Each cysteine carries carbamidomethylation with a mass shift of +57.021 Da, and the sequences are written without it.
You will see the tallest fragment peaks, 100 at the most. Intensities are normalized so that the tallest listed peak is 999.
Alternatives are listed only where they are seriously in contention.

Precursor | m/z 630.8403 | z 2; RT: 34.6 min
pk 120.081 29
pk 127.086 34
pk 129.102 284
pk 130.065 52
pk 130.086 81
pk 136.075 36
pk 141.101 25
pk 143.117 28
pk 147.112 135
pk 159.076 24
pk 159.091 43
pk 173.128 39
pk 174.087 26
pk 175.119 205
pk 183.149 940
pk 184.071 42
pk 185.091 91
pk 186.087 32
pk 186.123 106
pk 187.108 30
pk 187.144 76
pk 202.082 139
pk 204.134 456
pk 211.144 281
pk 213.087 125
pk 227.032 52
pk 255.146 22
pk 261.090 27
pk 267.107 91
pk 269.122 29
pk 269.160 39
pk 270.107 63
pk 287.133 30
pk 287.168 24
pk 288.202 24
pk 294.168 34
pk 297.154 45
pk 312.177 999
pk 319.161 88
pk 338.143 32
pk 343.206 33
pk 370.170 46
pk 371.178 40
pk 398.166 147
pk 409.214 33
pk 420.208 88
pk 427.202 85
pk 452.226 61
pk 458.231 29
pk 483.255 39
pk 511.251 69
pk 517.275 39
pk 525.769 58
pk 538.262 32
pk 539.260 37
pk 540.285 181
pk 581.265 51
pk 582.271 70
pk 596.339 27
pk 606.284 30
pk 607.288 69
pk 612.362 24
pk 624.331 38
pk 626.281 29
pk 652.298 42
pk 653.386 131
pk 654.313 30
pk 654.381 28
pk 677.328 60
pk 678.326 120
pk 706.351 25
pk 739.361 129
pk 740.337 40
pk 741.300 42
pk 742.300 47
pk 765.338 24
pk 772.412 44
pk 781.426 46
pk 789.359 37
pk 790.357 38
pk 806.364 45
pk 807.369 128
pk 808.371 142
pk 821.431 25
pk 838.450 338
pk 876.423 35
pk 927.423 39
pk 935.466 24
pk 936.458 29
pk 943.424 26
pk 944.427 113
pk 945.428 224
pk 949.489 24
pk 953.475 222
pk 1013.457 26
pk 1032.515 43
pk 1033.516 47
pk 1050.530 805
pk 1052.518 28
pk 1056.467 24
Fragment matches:
175.119 → y1 +R
312.177 → y2 +H
427.202 → y3 +D
540.285 → y4 +L
781.426 → y6 +QI
838.450 → y7 +G
953.475 → y8 +D
1050.530 → y9 +P
525.769 → y9++
211.144 → b2 +PL
949.489 → b9
294.168 → y2-H2O
821.431 → y7-NH3
935.466 → y8-H2O
936.458 → y8-NH3
1032.515 → y9-H2O
183.149 → a2
185.091 → int(PD-CO)
186.087 → int(GQ)
213.087 → int(PD)
270.107 → int(PDG)
398.166 → int(PDGQ)
511.251 → int(PDGQI)
624.331 → int(PDGQIL)
1033.516 → y9-H2O 13C
Top hit: PLPDGQILDHR (99%)
Modified residues: none | Calculated mass: 1259.6622 Da | Matched intensity: 52% | Bonds covered: 8 of 10 | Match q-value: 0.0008 | Protein: Inositol-trisphosphate 3-kinase A (ITPKA, P23677) | Location: 422-432 | Measured neutral mass: 1259.666 Da | Peptide ends: one end was not made by the enzyme | Order taken from the database: P1-L2, Q6-I7

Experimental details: Organism of origin: Homo sapiens. Sample details: strain: HepG2-NTCP-K7; material: cell extract; time: 5 min; extract: streptavidin bead pull-down, urea elution. Digestion of the proteins employed trypsin. For these measurements the instrument was Orbitrap Exploris 480 and fragmentation was done by HCD.